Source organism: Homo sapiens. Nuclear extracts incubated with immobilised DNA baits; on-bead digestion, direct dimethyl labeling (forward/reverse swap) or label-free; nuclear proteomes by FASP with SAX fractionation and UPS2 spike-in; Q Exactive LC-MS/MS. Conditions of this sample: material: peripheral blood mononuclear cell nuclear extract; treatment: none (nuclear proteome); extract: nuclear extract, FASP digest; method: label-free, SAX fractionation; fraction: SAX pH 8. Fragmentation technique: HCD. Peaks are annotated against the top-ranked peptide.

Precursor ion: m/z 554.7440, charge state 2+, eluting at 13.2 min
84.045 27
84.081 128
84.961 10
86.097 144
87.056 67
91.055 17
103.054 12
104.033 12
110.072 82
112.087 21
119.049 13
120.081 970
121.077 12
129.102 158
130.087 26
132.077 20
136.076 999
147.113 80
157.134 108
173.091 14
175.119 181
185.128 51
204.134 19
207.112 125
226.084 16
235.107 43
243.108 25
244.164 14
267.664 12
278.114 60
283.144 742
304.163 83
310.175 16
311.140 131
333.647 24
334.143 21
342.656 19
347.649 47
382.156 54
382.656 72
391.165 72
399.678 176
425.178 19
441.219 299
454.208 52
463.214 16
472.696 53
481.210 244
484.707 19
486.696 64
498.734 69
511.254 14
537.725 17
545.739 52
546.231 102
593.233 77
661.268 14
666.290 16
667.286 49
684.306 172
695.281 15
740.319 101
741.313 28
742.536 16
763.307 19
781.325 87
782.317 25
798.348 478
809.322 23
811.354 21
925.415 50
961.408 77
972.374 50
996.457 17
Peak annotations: 136.076 = imm(Y), 120.081 = imm(F), 283.144 = a(2), 798.348 = y(6), 441.219 = y(3), 481.210 = y(7) 2+, 175.119 = y(1), 399.678 = y(6) 2+, 684.306 = y(5), 311.140 = b(2), 546.231 = precursor-NH3 2+, 781.325 = y(6)-NH3, 304.163 = y(2), 110.072 = imm(H), 961.408 = y(7), 391.165 = y(6)-NH3 2+, 87.056 = imm(N), 278.114 = internal-YN, 472.696 = y(7)-NH3 2+, 545.739 = precursor-H2O 2+, 667.286 = y(5)-NH3, 84.045 = imm(E-H2O), 243.108 = internal-NQ, 333.647 = y(5)-H2O 2+, 112.087 = imm(R-NH3), 334.143 = y(5)-NH3 2+, 342.656 = y(5) 2+, 425.178 = b(3), 666.290 = y(5)-H2O
Top candidate: FYNQDHER
Estimated probability: 99%
PTMs: none
Elemental formula: C48H65N15O16
Monoisotopic mass: 1107.4734 Da
Precursor error: +0.1 ppm
From protein: RAC-beta serine/threonine-protein kinase (AKT2, P31751)
Residues: 350-357
Organism: Homo sapiens
Stretches of unproven order: Q4-D5